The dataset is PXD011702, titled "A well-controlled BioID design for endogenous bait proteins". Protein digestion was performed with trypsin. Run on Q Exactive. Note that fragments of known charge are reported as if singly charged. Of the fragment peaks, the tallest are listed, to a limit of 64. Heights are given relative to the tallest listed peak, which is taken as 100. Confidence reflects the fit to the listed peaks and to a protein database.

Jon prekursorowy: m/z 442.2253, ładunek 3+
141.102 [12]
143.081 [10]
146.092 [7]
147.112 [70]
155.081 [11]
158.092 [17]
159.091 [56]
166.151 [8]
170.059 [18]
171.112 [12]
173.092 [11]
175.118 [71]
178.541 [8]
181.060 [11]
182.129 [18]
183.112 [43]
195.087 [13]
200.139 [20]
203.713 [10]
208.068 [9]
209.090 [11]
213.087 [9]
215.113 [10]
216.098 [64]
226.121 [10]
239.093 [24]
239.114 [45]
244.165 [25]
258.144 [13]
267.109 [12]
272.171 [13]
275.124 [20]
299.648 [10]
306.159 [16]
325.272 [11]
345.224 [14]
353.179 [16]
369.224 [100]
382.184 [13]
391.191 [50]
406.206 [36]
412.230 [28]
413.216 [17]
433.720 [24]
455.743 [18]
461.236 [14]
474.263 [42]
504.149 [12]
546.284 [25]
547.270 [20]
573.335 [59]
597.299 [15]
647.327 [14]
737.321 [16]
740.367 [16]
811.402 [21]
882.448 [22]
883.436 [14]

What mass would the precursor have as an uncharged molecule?
1323.654 Da, i.e. (m/z − 1.00728) × 3.

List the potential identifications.
SQQVAAAAHEANK (secure, 99%)

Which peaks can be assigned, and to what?
147.112 y1, 216.098 b2, 406.206 y8(2+), 546.284 y11-18(2+), 882.448 y9, 811.402 y8, 413.216 y12(3+), 740.367 y7, 461.236 y4, 299.648 y5(2+)